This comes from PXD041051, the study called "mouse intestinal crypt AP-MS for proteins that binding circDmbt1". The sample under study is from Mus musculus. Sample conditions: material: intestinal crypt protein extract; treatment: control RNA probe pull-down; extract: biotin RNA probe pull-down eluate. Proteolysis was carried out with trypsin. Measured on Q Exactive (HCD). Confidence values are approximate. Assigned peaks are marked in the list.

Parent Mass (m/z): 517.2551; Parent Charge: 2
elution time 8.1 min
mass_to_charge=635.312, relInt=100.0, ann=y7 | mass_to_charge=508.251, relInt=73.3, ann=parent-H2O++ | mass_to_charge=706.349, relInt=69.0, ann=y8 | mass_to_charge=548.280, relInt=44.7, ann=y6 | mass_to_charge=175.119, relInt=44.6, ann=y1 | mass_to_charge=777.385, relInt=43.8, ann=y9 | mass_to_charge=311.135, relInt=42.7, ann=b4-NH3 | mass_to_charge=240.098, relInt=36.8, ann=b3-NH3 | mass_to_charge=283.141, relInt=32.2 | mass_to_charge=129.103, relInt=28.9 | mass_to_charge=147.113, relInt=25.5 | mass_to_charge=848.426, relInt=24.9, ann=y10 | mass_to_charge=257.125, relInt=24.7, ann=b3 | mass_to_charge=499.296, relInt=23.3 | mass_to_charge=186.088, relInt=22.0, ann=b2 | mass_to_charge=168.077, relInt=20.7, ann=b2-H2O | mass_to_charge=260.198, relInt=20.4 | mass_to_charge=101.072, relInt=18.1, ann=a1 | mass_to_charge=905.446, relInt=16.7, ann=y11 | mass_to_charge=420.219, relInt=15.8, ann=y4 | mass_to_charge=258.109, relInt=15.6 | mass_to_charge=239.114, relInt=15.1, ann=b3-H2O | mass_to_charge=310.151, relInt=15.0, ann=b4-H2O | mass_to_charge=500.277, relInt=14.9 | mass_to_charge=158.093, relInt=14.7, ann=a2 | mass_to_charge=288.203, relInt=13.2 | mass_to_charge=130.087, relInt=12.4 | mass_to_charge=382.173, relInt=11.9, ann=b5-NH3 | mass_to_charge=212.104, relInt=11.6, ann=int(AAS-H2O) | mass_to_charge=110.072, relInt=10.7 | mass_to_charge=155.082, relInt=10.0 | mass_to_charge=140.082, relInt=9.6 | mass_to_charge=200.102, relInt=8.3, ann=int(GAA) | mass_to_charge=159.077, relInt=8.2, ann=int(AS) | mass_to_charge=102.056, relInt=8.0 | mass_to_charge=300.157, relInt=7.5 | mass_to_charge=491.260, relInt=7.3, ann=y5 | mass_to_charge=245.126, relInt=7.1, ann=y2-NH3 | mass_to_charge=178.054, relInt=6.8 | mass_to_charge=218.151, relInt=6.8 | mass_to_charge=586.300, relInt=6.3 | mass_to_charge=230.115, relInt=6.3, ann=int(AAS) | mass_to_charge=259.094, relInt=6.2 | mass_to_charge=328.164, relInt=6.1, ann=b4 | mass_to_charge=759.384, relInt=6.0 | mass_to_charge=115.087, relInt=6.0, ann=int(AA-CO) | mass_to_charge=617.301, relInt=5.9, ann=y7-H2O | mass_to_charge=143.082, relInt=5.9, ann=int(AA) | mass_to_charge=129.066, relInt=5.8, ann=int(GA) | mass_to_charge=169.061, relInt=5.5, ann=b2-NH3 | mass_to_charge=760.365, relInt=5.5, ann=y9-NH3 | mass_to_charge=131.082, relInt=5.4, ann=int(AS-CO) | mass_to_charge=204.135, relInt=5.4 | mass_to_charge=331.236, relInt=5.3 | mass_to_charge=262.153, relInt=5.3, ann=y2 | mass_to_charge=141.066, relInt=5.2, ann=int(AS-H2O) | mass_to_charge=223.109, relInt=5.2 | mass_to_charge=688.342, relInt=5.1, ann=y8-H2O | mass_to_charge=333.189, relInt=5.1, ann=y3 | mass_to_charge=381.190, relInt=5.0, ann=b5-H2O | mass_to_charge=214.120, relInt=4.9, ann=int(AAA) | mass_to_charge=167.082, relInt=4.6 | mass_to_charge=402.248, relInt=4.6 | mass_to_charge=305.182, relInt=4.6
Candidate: QGAAASGASASR
Probability: 99%
Modified residues: none
Calculated mass: 1032.4948 Da
Precursor mass error: +0.8 ppm
Matched intensity: 73%
Cleavages seen: 11 of 11
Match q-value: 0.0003
Protein: DNA mismatch repair protein Msh6 (Msh6, P54276)
Location: 30-41
Taxon: Mus musculus
Observed mass: 1032.496 Da
Order not shown by the fragments: none